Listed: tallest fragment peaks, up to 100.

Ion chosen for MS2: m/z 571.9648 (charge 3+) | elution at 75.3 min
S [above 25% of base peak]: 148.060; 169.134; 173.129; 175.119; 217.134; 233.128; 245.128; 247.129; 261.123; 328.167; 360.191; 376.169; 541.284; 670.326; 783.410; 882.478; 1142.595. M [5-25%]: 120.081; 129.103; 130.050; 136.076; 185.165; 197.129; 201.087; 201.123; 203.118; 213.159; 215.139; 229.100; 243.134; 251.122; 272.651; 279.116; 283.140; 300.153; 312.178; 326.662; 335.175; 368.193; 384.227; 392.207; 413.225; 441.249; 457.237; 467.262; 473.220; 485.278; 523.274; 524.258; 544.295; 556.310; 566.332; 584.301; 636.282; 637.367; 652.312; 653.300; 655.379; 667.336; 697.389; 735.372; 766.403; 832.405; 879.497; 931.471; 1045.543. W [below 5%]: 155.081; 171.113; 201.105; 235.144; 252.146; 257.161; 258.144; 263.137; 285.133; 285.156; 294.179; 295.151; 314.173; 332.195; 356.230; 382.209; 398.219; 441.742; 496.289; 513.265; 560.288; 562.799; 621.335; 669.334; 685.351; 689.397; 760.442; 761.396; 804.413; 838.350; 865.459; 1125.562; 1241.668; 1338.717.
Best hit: PFMPVPYVIEQTHR
Certainty: high, 99%
Mods: none | Theoretical neutral mass: 1712.8708 Da | Bonds covered: 12 of 13 | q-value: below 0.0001 | Measured neutral mass: 1712.873 Da | Stretches of unproven order: P1-F2
Assignments: F immonium at 120.081 | Y immonium at 136.076 | internal PV-CO at 169.134 | y1 at 175.119 | internal VI-CO at 185.165 | internal PV at 197.129 | internal MP-CO at 201.105 | internal VI at 213.159 | internal IE-CO at 215.139 | a2 at 217.134 | internal MP at 229.100 | internal PY-CO at 233.128 | internal YV-CO at 235.144 | internal IE at 243.134 | b2 at 245.128 | internal FM-CO at 251.122 | internal PY at 261.123 | internal YV at 263.137 | internal FM at 279.116 | internal PVP at 294.179 | y2-NH3 at 295.151 | y2 at 312.178 | y5-H2O++ at 326.662 | internal MPV at 328.167 | internal VPY at 360.191 | b3 at 376.169 | y6++ at 392.207 | y3 at 413.225 | y7++ at 441.742 | b4 at 473.220 | y8++ at 523.274 | y4-NH3 at 524.258 | y4 at 541.284 | internal PVPYV at 556.310 | y9-H2O++ at 562.799 | y10++ at 621.335 | y5-H2O at 652.312 | y5-NH3 at 653.300 | y5 at 670.326 | y6 at 783.410 | a7 at 804.413 | b7 at 832.405 | y7-NH3 at 865.459 | y7 at 882.478 | b8 at 931.471 | y8 at 1045.543 | y9-NH3 at 1125.562 | y9 at 1142.595 | y10 at 1241.668 | y11 at 1338.717

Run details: The biological material was derived from Myxococcus xanthus DK 1622. Experimental condition: strain: DK1622 derivative. The protein sample was treated with trypsin for digestion. Source instrument: Q Exactive.